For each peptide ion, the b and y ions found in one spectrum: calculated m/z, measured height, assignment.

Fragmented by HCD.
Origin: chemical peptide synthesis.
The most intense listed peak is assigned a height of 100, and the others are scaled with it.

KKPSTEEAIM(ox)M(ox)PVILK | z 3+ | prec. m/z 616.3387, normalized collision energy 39
mass=129.102;height=100 b2²⁺
mass=147.113;height=39 y1
mass=257.197;height=20 b2
mass=260.197;height=36 y2
mass=285.205;height=3 y5²⁺
mass=358.722;height=2 y6²⁺
mass=373.281;height=24 y3
mass=400.711;height=3 b7²⁺
mass=432.240;height=4 y7²⁺
mass=436.230;height=13 b8²⁺
mass=472.349;height=4 y4
mass=488.782;height=1 y8²⁺
mass=492.772;height=4 b9²⁺
mass=542.330;height=4 b5
mass=566.289;height=6 b10²⁺
mass=569.402;height=58 y5
mass=639.807;height=1 b11²⁺
mass=671.372;height=7 b6
mass=716.438;height=13 y6
mass=863.473;height=13 y7
mass=871.452;height=27 b8
mass=976.557;height=2 y8
mass=984.536;height=7 b9

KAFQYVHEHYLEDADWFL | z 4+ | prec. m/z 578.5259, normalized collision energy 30
mass=132.102;height=57 y1
mass=159.094;height=100 imm W
mass=200.139;height=2 b2
mass=279.170;height=18 y2
mass=437.732;height=2 b7²⁺
mass=465.250;height=5 y3
mass=515.921;height=2 b12³⁺
mass=554.263;height=15 b13³⁺
mass=570.783;height=5 b9²⁺
mass=616.285;height=30 b15³⁺
mass=638.330;height=4 b5
mass=652.315;height=12 b10²⁺
mass=678.311;height=6 b16³⁺
mass=708.857;height=13 b11²⁺
mass=737.398;height=8 b6
mass=773.378;height=15 b12²⁺
mass=830.891;height=18 b13²⁺
mass=866.410;height=12 b14²⁺
mass=923.923;height=99 b15²⁺
mass=1016.963;height=13 b16²⁺

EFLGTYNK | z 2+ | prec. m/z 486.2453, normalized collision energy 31
mass=147.113;height=9 y1
mass=261.156;height=32 y2
mass=263.137;height=1 y4²⁺
mass=277.118;height=16 b2
mass=348.190;height=4 y6²⁺
mass=424.219;height=21 y3
mass=525.267;height=16 y4
mass=582.288;height=100 y5
mass=695.372;height=43 y6
mass=842.441;height=3 y7

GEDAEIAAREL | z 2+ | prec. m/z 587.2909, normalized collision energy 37
mass=132.102;height=4 y1
mass=187.071;height=56 b2
mass=261.145;height=1 y2
mass=302.098;height=46 b3
mass=373.135;height=11 b4
mass=417.246;height=10 y3
mass=488.283;height=32 y4
mass=502.178;height=6 b5
mass=559.320;height=100 y5
mass=672.404;height=83 y6
mass=801.446;height=52 y7
mass=872.484;height=27 y8
mass=913.437;height=2 b9
mass=987.511;height=29 y9

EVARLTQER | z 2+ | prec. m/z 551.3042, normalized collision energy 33
mass=175.119;height=100 y1
mass=229.118;height=24 b2
mass=304.162;height=10 y2
mass=401.730;height=5 y6²⁺
mass=432.220;height=10 y3
mass=437.249;height=8 y7²⁺
mass=456.257;height=16 b4
mass=486.783;height=92 y8²⁺
mass=533.268;height=48 y4
mass=569.341;height=7 b5
mass=646.352;height=66 y5
mass=670.388;height=13 b6
mass=798.447;height=27 b7
mass=927.489;height=64 b8

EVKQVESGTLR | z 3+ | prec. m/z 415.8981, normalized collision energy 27
mass=175.119;height=8 y1
mass=195.129;height=1 y3²⁺
mass=223.640;height=1 y4²⁺
mass=229.118;height=3 b2
mass=243.140;height=1 b4²⁺
mass=267.156;height=3 y5²⁺
mass=288.203;height=10 y2
mass=292.674;height=1 b5²⁺
mass=331.677;height=1 y6²⁺
mass=357.213;height=2 b3
mass=381.211;height=1 y7²⁺
mass=389.251;height=12 y3
mass=445.241;height=1 y8²⁺
mass=446.272;height=36 y4
mass=485.272;height=9 b4
mass=509.288;height=9 y9²⁺
mass=533.304;height=100 y5
mass=536.288;height=1 b10²⁺
mass=558.822;height=1 y10²⁺
mass=584.340;height=4 b5
mass=662.347;height=15 y6
mass=713.383;height=1 b6
mass=761.415;height=2 y7
mass=889.474;height=2 y8